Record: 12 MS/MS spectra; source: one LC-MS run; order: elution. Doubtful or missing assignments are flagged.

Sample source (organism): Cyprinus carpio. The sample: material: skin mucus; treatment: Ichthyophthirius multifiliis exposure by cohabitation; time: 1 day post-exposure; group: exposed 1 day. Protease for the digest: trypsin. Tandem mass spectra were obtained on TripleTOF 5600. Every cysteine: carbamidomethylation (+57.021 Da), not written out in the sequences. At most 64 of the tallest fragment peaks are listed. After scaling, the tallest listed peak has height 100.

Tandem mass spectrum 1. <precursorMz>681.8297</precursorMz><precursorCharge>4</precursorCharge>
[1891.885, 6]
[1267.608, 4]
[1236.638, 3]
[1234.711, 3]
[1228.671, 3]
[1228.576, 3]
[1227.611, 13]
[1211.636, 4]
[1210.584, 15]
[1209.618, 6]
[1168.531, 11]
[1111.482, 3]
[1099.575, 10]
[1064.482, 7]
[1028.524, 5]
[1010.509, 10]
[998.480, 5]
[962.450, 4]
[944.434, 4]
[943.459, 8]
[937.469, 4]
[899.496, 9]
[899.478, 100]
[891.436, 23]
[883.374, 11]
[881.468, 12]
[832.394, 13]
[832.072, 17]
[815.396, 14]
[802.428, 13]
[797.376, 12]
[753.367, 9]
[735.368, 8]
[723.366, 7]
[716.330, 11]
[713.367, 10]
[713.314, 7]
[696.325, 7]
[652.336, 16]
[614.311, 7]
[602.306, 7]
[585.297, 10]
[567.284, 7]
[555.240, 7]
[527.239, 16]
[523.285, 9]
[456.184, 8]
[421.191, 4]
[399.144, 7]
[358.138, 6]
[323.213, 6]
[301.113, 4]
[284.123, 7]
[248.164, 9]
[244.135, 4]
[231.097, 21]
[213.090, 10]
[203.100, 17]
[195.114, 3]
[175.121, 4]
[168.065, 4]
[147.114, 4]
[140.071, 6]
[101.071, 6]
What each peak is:
147.114 → y1+
248.164 → y2+
802.428 → y7+
899.478 → y8+
1028.524 → y9+
1099.575 → y10+
1227.611 → y11+
614.311 → y11++
891.436 → y17++
832.072 → y24+++
231.097 → b2+
716.330 → b7+
815.396 → b8+
943.459 → b9+
881.468 → y8-H2O+
1010.509 → y9-H2O+
1209.618 → y11-H2O+
1210.584 → y11-NH3+
1891.885 → y18-H2O+
213.090 → b2-H2O+
797.376 → b8-H2O+
203.100 → a2+
195.114 → internal PP
284.123 → internal PDA
301.113 → internal GQD
358.138 → internal GGQD
523.285 → internal PPKEA
555.240 → internal PDADGV
652.336 → internal PPKEAE
101.071 → Imm-Q
Candidate peptides: {"TEGGQDKVQPDADGVQAEPPKEAETK": 0.90}

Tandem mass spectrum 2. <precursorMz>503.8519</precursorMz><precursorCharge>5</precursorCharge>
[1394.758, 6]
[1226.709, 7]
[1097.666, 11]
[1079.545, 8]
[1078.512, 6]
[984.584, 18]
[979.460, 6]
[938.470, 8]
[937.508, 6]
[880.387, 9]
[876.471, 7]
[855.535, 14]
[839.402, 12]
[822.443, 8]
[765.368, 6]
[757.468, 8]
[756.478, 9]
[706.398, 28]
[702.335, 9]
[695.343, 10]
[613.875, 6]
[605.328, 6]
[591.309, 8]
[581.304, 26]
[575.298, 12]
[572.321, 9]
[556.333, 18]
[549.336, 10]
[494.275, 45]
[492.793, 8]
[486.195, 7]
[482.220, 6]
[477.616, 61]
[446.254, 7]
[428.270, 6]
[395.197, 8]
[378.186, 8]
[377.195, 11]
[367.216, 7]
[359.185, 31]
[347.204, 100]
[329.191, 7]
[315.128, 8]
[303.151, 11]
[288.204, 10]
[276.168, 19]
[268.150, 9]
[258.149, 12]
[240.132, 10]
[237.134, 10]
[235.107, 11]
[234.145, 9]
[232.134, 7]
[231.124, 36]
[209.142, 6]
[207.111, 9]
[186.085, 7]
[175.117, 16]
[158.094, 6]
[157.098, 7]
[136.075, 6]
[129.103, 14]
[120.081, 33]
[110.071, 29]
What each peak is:
175.117 → y1+
276.168 → y2+
347.204 → y3+
494.275 → y4+
581.304 → y5+
695.343 → y6+
258.149 → b2+
395.197 → b3+
158.094 → y1-NH3+
329.191 → y3-H2O+
240.132 → b2-H2O+
377.195 → b3-H2O+
765.368 → b7-H2O+
880.387 → b8-H2O+
979.460 → b9-H2O+
1078.512 → b10-H2O+
207.111 → internal SF-CO
209.142 → internal VH-CO
235.107 → internal SF
237.134 → internal VH
110.071 → Imm-H
120.081 → Imm-F
Candidate peptides: {"EKHPGSFDVVHVKDSTGNSFATR": 0.90}

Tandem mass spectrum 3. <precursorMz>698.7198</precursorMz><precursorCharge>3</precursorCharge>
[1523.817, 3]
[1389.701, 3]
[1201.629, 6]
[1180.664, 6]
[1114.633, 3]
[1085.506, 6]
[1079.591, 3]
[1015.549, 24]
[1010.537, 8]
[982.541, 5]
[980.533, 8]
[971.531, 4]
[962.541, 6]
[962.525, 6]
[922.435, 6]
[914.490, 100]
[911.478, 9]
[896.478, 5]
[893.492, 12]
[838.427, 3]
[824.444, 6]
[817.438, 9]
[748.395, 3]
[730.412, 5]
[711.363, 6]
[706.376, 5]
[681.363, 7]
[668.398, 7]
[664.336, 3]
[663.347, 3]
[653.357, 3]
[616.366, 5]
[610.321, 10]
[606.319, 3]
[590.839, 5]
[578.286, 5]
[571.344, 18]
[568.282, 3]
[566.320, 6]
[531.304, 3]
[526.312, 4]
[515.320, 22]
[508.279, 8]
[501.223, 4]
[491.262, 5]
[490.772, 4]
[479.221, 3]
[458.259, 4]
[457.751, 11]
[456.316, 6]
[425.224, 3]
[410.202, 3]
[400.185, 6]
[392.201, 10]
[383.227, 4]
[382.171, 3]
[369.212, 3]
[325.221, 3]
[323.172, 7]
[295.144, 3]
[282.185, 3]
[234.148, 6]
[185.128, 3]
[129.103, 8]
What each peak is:
234.148 → y2+
515.320 → y5+
616.366 → y6+
730.412 → y7+
817.438 → y8+
914.490 → y9+
457.751 → y9++
1015.549 → y10+
508.279 → y10++
1201.629 → y12+
1523.817 → y15+
456.316 → b4+
571.344 → b5+
668.398 → b6+
383.227 → b7++
893.492 → b8+
980.533 → b9+
490.772 → b9++
1079.591 → b10+
1180.664 → b11+
590.839 → b11++
129.103 → y1-H2O+
896.478 → y9-H2O+
325.221 → b3-H2O+
962.525 → b9-H2O+
531.304 → b10-H2O++
185.128 → internal AI
323.172 → internal PPQ
369.212 → internal PAIS
400.185 → internal TPSN
410.202 → internal PPQS
458.259 → internal TKID
610.321 → internal PPQSVT
Candidate peptides: {"LTKIDPPQSVTPSNTPAISK": 0.99}

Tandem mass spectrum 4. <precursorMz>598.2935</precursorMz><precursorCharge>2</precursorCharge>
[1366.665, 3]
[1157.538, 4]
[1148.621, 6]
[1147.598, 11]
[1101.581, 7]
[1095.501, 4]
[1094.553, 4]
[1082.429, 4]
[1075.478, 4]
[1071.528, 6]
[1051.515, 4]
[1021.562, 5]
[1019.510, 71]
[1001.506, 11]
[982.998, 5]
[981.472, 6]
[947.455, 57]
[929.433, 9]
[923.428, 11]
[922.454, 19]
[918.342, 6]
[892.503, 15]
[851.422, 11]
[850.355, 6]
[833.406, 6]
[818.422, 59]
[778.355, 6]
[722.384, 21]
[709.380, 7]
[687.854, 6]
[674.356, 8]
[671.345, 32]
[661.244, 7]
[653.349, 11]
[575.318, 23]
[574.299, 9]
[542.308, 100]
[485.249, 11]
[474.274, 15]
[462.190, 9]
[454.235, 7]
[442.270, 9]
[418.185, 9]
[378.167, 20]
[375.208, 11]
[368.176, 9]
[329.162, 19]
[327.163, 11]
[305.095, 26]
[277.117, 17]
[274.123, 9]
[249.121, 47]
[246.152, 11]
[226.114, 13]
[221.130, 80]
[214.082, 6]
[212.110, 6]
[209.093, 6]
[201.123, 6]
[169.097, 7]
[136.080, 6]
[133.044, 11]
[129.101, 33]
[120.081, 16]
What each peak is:
542.308 → y5+
671.345 → y6+
818.422 → y7+
947.455 → y8+
249.121 → b2+
378.167 → b3+
329.162 → y3-NH3+
653.349 → y6-H2O+
929.433 → y8-H2O+
221.130 → a2+
277.117 → internal FE
120.081 → Imm-F
Candidate peptides: {"TFEFEPVNGR": 0.90}

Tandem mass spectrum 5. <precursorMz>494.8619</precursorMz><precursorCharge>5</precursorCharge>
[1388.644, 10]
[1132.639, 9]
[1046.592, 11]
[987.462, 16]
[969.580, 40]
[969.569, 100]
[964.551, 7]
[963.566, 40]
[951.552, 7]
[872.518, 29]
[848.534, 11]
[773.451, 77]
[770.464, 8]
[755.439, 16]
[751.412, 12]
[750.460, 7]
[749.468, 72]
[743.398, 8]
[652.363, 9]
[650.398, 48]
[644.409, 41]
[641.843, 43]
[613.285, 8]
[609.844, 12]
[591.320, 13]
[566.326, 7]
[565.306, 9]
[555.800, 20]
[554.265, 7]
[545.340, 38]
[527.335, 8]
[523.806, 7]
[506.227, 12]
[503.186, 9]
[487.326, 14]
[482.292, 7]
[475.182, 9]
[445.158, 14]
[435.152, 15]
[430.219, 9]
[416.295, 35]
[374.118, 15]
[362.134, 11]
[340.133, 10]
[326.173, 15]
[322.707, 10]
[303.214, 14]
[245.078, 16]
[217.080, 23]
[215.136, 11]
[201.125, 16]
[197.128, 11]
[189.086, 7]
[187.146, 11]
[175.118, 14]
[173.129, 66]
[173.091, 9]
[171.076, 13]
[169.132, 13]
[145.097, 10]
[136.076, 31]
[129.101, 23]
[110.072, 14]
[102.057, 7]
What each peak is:
175.118 → y1+
303.214 → y2+
416.295 → y3+
545.340 → y4+
644.409 → y5+
322.707 → y5++
773.451 → y6+
872.518 → y7+
969.569 → y8+
1132.639 → y9+
215.136 → b2+
527.335 → y4-H2O+
755.439 → y6-H2O+
951.552 → y8-H2O+
197.128 → b2-H2O+
187.146 → a2+
326.173 → internal PVE
374.118 → internal DEE
445.158 → internal DEEA
503.186 → internal SDHY
110.072 → Imm-H
136.076 → Imm-Y
Candidate peptides: {"LTDEEALKVSDHYPVEVELKR": 0.99}

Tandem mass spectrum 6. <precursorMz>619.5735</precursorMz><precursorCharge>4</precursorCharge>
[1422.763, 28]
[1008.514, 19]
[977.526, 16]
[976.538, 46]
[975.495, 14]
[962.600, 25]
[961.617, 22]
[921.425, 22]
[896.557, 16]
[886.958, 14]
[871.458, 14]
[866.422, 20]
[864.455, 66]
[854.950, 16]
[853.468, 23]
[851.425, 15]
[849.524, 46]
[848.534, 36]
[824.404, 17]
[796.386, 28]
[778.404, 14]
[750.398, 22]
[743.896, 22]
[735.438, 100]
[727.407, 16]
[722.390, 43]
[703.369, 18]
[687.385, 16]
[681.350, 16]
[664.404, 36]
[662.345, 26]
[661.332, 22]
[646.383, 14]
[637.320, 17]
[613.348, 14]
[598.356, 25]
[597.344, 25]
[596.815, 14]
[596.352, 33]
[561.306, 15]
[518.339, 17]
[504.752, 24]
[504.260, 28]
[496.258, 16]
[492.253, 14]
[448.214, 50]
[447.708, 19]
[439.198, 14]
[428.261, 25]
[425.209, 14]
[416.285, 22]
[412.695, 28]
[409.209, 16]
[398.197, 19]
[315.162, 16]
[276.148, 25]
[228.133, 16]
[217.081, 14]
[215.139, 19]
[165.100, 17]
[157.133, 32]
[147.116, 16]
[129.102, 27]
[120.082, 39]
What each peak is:
722.390 → y6+
743.896 → y13++
496.258 → y13+++
851.425 → y15++
886.958 → y16++
1008.514 → y19++
703.369 → b7+
129.102 → y1-H2O+
854.950 → y16-CH4SO++
157.133 → a2+
120.082 → Imm-F
Candidate peptides: {"AIFQSGVANTPSHSIKDPLM(ox)FAK": 0.60, "something unlisted": 0.40}

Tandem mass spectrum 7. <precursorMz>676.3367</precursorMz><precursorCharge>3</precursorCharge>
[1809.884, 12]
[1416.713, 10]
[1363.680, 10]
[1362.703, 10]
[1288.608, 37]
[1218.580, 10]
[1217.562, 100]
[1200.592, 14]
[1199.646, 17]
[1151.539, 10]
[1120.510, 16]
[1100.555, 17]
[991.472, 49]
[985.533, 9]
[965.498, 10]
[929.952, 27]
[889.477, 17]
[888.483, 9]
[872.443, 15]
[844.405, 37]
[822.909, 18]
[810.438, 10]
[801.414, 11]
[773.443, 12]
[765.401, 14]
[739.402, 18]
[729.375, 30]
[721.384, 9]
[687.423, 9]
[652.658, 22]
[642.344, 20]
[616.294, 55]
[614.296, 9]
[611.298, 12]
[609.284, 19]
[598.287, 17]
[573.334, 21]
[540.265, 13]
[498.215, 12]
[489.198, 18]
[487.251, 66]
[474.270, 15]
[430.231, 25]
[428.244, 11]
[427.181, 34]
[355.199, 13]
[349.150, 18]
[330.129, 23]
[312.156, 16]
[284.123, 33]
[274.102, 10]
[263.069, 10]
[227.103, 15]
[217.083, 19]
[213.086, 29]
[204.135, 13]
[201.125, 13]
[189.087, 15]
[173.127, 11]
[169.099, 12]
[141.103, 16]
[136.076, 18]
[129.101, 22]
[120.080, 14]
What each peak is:
204.135 → y2+
430.231 → y4+
487.251 → y5+
616.294 → y6+
729.375 → y7+
844.405 → y8+
991.472 → y9+
1120.510 → y10+
1217.562 → y11+
609.284 → y11++
1288.608 → y12+
1416.713 → y13+
765.401 → y14++
822.909 → y15++
872.443 → y16++
929.952 → y17++
652.658 → y18+++
169.099 → b2+
284.123 → b3+
498.215 → b5+
611.298 → b6+
739.402 → b7+
810.438 → b8+
129.101 → y1-H2O+
598.287 → y6-H2O+
721.384 → b7-H2O+
889.477 → b9-H2O+
141.103 → a2+
213.086 → internal PD
227.103 → internal PE
312.156 → internal PDV
330.129 → internal DVD
427.181 → internal PDVD
489.198 → internal PEFD
540.265 → internal PDVDI
120.080 → Imm-F
Candidate peptides: {"APDVDIKAPEFDIEGPEGK": 0.99}

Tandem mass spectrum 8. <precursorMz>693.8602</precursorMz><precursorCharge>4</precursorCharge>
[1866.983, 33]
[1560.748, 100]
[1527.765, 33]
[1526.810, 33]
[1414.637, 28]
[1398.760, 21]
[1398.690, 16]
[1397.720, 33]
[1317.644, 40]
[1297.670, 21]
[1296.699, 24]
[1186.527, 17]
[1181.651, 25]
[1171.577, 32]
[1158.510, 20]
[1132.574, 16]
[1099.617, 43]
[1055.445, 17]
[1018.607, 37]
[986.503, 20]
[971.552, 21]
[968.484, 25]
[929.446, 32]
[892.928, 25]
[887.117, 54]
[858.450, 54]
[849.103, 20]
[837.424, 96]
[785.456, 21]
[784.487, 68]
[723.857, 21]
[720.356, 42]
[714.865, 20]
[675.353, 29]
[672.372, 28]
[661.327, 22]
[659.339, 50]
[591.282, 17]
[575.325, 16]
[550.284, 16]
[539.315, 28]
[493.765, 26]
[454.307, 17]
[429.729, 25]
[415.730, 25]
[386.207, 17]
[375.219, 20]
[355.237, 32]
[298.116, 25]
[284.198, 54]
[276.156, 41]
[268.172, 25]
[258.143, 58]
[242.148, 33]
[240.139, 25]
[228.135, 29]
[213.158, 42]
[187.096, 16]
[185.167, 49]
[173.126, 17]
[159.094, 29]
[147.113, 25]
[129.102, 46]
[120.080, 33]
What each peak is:
147.113 → y1+
276.156 → y2+
375.219 → y3+
659.339 → y12++
723.857 → y13++
1560.748 → y14+
837.424 → y15++
887.117 → y23+++
785.456 → b7+
129.102 → y1-H2O+
258.143 → y2-H2O+
493.765 → y9-H2O++
892.928 → y16-NH3++
672.372 → internal PGLKFE
120.080 → Imm-F
159.094 → Imm-W
Candidate peptides: {"LPGLKFEWQINEPTDRDASSLVEK": 0.90}

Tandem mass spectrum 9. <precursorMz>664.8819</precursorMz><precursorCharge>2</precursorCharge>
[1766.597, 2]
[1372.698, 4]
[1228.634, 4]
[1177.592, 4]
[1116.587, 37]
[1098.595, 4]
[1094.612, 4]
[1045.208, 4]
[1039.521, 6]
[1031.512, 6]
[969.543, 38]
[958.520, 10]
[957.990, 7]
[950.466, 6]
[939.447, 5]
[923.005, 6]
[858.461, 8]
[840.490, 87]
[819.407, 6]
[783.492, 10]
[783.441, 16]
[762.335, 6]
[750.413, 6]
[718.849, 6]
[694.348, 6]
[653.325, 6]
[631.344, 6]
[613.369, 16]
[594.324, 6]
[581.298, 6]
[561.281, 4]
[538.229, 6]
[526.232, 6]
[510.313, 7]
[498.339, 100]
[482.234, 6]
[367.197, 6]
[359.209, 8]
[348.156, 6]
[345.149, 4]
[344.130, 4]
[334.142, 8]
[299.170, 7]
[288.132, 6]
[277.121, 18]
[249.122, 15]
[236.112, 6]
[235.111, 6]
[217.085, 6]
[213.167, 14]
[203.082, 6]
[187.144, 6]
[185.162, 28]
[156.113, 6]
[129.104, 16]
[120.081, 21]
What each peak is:
498.339 → y4+
613.369 → y5+
840.490 → y8+
969.543 → y9+
1116.587 → y10+
1098.595 → y10-H2O+
185.162 → a2+
120.081 → Imm-F
Candidate peptides: {"VIFEGGIDPLLR": 0.90}

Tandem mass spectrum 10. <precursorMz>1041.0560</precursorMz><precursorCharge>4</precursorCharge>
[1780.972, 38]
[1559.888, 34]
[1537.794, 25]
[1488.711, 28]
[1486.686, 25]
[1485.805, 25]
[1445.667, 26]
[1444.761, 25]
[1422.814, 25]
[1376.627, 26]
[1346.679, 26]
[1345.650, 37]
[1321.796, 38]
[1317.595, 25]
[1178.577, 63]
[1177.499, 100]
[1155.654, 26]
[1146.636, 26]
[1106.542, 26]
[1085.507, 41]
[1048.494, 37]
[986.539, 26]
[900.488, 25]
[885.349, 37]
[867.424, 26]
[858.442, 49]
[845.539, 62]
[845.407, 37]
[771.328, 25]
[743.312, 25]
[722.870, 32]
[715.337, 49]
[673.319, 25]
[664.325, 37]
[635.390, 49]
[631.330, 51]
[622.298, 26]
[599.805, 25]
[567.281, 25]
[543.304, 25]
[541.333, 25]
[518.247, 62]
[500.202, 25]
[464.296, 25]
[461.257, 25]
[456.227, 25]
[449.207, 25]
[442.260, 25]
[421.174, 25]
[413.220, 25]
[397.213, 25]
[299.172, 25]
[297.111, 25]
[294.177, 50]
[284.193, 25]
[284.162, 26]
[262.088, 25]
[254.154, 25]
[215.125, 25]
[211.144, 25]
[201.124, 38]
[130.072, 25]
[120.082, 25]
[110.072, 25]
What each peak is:
845.539 → y7+
1321.796 → y11+
1422.814 → y12+
1559.888 → y13+
518.247 → b4+
1048.494 → b9+
1488.711 → b13+
464.296 → y8-NH3++
110.072 → Imm-H
120.082 → Imm-F
Candidate peptides: {"VM(ox)DRPGNYVEPTIITGLPHDAPIVHTETFVPILYVLK": 0.60, "something unlisted": 0.40}

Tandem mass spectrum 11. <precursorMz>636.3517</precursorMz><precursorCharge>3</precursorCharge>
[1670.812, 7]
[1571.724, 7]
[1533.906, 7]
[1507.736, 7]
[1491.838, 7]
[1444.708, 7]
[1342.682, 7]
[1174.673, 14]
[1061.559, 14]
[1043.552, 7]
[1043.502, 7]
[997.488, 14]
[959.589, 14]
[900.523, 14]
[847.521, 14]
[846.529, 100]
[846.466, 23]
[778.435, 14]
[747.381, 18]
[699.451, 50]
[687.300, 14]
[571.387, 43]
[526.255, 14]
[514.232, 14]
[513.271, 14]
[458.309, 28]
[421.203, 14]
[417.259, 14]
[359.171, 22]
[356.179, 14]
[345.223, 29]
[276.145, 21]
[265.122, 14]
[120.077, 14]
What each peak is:
345.223 → y3+
458.309 → y4+
571.387 → y5+
699.451 → y6+
846.529 → y7+
959.589 → y8+
1174.673 → y10+
1043.502 → b10-H2O+
Candidate peptides: {"EAGFTLNNTIFQLLVAR": 0.90}

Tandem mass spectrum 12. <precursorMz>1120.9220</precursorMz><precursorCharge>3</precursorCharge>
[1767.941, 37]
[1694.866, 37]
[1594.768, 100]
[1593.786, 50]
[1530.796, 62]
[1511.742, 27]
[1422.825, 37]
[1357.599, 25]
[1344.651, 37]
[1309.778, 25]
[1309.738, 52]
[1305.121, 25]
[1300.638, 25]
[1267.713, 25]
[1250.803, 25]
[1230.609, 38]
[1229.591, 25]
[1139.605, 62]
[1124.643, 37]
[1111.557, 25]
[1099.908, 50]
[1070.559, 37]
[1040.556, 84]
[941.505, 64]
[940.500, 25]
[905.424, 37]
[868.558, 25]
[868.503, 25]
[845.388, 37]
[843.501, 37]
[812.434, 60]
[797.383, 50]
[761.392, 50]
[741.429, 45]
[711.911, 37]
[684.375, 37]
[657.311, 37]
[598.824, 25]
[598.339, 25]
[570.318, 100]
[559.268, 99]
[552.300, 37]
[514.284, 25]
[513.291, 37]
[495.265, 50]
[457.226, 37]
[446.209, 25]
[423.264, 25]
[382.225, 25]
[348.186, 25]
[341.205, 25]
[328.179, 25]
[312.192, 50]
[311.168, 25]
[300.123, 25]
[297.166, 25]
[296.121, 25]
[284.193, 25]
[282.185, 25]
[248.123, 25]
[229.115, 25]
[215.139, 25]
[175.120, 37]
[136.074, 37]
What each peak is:
559.268 → y5+
1593.786 → y14+
797.383 → y14++
1111.557 → y20++
570.318 → b6+
941.505 → b9+
1040.556 → b10+
1309.738 → b13+
1422.825 → b14+
711.911 → b14++
495.265 → y5-CH4SO+
868.503 → y8-CH4SO+
1070.559 → y10-CH4SO+
423.264 → b5-H2O+
457.226 → internal EEVV
136.074 → Imm-Y
Candidate peptides: {"AALKGELEEVVLGLLMTPAQYDSFLLHGAM(ox)K": 0.90}